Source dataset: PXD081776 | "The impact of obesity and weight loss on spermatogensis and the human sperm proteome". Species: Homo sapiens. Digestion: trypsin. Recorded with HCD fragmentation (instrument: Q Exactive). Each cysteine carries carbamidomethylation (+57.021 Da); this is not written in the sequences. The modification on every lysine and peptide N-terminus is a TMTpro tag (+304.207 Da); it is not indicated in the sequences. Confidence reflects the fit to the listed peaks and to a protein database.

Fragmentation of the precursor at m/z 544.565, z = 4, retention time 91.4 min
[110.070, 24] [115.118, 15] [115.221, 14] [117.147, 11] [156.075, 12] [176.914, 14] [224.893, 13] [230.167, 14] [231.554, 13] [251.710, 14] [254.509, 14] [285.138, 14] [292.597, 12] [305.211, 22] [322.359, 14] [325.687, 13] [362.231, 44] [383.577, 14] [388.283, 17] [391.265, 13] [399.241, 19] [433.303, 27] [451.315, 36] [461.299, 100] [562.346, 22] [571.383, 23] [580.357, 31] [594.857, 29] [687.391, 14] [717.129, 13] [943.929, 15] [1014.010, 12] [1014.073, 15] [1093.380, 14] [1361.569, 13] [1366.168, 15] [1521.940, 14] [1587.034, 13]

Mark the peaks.
451.315 y1 +K | 580.357 y2 +E | 362.231 b1 +G | 461.299 b2 +V | 687.391 b4 +PE | 562.346 y2-H2O | 594.857 b6-H3PO4^2+ | 433.303 a2 | 305.211 tag ion

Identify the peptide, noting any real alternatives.
GVPEKS[Phospho]PVLEK
Conf.: confident

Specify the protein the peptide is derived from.
Ladinin-1 (LAD1, O00515), residues 172 to 182.